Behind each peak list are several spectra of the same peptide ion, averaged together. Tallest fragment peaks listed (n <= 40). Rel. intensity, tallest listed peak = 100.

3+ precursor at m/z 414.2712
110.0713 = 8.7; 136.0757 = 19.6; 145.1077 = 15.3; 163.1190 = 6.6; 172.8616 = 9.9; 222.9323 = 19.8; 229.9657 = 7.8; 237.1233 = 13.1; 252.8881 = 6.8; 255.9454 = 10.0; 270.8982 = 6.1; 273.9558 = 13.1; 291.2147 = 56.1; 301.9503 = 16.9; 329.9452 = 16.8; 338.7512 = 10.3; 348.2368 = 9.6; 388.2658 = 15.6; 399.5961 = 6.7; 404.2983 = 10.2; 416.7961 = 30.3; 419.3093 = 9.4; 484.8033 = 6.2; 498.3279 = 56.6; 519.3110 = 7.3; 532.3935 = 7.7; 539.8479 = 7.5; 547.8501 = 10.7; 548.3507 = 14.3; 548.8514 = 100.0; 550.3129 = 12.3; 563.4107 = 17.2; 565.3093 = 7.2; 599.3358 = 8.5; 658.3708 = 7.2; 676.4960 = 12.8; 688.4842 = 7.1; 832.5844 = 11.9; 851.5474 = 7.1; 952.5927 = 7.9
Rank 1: [+144.1021]-TYGVIK[+144.1021]K[+144.1021]
Certainty: firm, 99%
Explained intensity: 38% | Order not shown by the fragments: G3-V4
Fragment matches: Y immonium 136.0757; whole tag 145.1077; y1 291.2147; y3++ 338.7512; y5++ 416.7961; y6++ 498.3279; y2 563.4107; b4 565.3093; y3 676.4960; y5 832.5844

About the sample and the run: Sample origin: Plasmodium falciparum. How were the ions fragmented? By HCD.